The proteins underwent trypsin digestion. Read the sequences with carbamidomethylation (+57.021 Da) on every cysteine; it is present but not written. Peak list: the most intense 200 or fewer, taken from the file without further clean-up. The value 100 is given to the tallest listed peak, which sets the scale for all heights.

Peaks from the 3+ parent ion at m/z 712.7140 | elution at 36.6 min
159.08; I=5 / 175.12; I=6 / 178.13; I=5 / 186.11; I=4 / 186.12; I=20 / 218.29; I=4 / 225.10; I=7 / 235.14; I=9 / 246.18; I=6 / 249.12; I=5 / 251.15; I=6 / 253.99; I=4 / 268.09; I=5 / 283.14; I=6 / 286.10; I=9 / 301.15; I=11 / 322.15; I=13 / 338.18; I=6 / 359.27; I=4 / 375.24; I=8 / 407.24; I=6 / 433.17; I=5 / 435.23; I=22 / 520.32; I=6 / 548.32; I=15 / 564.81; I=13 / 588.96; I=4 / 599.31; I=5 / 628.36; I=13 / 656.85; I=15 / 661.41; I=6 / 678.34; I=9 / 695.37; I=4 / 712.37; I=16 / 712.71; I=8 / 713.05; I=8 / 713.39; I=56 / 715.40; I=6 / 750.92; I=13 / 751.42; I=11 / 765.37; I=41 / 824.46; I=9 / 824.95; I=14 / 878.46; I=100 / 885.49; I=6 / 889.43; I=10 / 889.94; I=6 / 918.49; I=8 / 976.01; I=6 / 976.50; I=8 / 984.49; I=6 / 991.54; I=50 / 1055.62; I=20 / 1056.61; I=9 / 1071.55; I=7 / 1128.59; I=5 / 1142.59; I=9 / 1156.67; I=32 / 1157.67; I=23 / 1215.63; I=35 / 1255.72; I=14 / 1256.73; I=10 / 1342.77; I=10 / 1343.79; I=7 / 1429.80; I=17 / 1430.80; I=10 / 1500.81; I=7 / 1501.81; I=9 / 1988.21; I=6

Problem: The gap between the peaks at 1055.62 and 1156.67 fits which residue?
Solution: The gap equals 101.05 and corresponds to threonine (T), which has a residue mass of 101.05.

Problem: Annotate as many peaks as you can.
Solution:
- y2 +VK, 246.18
- y3 +L, 359.27
- y6 +PGD, 628.36
- y10, 1055.62
- y11 +T, 1156.67
- y12 +V, 1255.72
- y13 +S, 1342.77
- y14 +S, 1429.80
- y14(2+), 715.40
- y15 +A, 1500.81
- y15(2+), 750.92
- y16(2+) +F, 824.46
- y18(2+) +ST, 918.49
- y19(2+) +D, 976.01
- b2 +GK, 186.12
- b3 +D, 301.15
- b18(2+), 889.43
- b3-H2O, 283.14
- p(3+), 712.71
- p(3+) isotope, 713.05
- y15(2+) isotope, 751.42
- b18(2+) isotope, 889.94
- y19(2+) isotope, 976.50
- y11 isotope, 1157.67
- y12 isotope, 1256.73
- y14 isotope, 1430.80
- y15 isotope, 1501.81

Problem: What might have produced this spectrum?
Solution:
  GKDSTFASSVTGTLRPGDLVK, 99%

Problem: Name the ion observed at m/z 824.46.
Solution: The peak at m/z 824.46 is assigned to y16(2+), which represents the last 16 residues (FASSVTGTLRPGDLVK), charge 2+.

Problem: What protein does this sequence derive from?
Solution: Probable metalloprotease ARX1 (ARX1, Q03862), residues 120 to 140.

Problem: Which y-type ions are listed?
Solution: y2, y3, y6, y10, y11, y12, y13, y14, y15, y16, y18 and y19.

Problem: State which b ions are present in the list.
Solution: b2, b3 and b18.